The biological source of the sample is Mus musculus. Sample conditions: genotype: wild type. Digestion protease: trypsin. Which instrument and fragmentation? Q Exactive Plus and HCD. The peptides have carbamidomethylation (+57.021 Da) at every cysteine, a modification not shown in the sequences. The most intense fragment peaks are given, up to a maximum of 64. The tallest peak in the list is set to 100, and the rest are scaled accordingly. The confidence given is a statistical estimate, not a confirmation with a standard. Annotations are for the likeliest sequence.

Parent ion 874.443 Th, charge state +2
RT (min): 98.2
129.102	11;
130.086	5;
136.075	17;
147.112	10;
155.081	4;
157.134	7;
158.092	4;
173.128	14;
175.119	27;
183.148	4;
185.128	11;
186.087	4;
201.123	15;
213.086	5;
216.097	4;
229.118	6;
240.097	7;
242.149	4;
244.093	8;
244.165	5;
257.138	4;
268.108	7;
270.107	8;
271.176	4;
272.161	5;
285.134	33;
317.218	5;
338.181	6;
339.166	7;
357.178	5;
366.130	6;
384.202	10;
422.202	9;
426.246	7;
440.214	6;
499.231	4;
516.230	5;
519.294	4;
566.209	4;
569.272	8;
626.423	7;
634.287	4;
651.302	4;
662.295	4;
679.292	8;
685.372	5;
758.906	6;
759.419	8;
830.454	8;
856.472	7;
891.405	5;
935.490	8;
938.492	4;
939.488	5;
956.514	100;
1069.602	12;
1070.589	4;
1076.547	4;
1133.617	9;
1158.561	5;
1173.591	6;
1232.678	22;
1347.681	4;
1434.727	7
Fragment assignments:
m/z 136.075: imm Y
m/z 157.134: a2
m/z 158.092: y1-NH3
m/z 175.119: y1
m/z 185.128: b2
m/z 216.097: int. QD-CO
m/z 244.093: int. QD
m/z 271.176: y2-NH3
m/z 366.130: int. SDY
m/z 516.230: b5
m/z 651.302: a6
m/z 679.292: b6
m/z 939.488: y8-NH3
m/z 956.514: y8
m/z 1069.602: y9
m/z 1347.681: y11
m/z 1434.727: y12
Top hit: IAQ[Deamidated]SDYIPTQQDVLR, confident
Modified residues: deamidation on Q3
Matched intensity: 40%
Cleavages seen: 7 of 14
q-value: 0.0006